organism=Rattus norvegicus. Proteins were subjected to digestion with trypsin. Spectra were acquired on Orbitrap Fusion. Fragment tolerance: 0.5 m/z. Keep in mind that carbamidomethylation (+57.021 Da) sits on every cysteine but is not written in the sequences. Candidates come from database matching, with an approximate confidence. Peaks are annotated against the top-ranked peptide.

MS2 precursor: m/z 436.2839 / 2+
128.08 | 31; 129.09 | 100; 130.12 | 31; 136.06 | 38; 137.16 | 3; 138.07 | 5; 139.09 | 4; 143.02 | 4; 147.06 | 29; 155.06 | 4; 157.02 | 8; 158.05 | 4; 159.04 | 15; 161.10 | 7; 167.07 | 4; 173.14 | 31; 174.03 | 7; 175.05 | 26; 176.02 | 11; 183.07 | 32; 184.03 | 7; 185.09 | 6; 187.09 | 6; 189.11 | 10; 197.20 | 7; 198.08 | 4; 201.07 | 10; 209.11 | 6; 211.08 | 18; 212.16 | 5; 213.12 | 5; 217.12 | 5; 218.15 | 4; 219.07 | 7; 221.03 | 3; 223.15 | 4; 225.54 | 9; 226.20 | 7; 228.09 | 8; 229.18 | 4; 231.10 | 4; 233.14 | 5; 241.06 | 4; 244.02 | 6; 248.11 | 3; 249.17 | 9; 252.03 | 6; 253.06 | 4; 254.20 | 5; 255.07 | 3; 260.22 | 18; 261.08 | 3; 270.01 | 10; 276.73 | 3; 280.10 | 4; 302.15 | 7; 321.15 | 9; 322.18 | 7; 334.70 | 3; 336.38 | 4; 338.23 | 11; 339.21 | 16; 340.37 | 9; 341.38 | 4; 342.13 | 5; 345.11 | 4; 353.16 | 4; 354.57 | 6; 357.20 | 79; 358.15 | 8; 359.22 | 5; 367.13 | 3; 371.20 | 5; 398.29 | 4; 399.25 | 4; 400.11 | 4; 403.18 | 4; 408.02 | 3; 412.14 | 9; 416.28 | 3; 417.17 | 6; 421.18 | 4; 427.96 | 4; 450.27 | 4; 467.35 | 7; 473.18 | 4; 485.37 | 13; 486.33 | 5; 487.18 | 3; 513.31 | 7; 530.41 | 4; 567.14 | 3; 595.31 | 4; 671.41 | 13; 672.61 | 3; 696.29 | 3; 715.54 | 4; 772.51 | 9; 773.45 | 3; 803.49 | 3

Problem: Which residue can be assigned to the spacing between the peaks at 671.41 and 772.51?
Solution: Measured gap 101.10 versus residue mass 101.05: a match to threonine (T).

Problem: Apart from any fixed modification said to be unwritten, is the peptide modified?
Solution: Negative.

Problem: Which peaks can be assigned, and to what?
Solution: 147.06 y1 | 357.20 y3 | 485.37 y4 | 671.41 y6 | 772.51 y7 | 201.07 b2 | 129.09 y1-H2O | 339.21 y3-H2O | 183.07 b2-H2O | 270.01 b3-H2O | 595.31 b6-NH3 | 173.14 a2 | 260.22 y2 or a3 | 358.15 y3 iso1 | 486.33 y4 iso1 | 672.61 y6 iso1 | 773.45 y7 iso1

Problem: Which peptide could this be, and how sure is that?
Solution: VTSVKPLK (99%)

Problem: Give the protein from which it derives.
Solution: Protein FAM110B (Fam110b, Q5BJX5), residues 205 to 212.

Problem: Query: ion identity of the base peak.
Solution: The ion observed at m/z 129.09 is y1-H2O. It represents the last residue (K), charge 1+ after loss of water.